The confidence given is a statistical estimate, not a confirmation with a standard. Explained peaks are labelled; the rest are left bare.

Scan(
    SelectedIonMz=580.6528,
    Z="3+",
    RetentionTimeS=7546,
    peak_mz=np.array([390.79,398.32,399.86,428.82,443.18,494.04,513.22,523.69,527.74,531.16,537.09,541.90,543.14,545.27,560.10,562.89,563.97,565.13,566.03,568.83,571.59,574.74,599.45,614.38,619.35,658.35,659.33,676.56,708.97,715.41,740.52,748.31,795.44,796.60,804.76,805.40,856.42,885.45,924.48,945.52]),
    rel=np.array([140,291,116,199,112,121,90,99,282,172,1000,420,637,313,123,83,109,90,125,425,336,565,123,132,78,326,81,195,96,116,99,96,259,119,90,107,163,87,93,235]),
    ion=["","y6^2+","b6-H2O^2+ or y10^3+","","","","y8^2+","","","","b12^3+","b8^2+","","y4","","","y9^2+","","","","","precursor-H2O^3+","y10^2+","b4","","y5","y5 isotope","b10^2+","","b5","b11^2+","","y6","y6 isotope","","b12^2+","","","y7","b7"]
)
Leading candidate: [TMT6plex]-ALEATTEHIRQEL - 0.99
PTMs: a TMT 6/10/11-plex tag on the N-terminus | Elemental formula: C72[13C]4H127N20[15N]O25 | Precursor error: -2.9 ppm | Bond coverage: 10 of 12 | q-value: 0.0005 | Neutral mass: 1738.937 Da

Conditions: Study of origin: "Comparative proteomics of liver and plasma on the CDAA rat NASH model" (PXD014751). Material from Rattus norvegicus was analysed. The sample: strain: Han Wistar (RjHan:WI); time: 12 weeks on diet; diet: CDAA and CSAA animals mixed in one TMT plex. Protein cleavage by trypsin. Recorded with CID fragmentation (instrument: Orbitrap Fusion Lumos). Low-resolution MS/MS; allow 0.5 m/z on fragment masses.